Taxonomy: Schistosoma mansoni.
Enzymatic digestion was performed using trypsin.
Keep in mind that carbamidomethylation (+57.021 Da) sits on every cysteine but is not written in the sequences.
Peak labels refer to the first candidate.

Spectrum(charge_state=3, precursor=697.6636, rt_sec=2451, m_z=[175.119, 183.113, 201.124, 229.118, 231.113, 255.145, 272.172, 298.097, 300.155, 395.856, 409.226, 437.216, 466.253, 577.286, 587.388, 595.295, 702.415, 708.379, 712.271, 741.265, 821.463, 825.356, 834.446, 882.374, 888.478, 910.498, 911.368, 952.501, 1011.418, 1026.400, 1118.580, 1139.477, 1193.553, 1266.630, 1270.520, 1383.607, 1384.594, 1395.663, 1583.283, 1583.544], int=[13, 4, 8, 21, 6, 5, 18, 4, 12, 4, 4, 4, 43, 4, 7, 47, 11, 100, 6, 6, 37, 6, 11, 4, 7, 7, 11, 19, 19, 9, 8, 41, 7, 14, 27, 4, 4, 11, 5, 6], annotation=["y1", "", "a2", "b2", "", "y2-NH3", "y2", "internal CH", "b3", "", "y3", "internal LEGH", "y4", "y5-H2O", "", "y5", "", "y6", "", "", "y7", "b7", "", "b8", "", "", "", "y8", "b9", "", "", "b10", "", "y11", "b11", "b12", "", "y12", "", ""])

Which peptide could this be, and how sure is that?
IDAVCHEGEQMILEGHPR
Conf.: secure, 99%

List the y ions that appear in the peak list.
y1, y2, y3, y4, y5, y6, y7, y8, y11 and y12.

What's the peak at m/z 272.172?
The peak at m/z 272.172 is the ion y2, which here means the last 2 residues (PR), charge 1+.

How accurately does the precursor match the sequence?
With a calculated m/z of 697.6631, the error comes to +0.8 ppm.

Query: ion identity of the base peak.
That's y6 at m/z 708.379, in other words the last 6 residues (LEGHPR), charge 1+.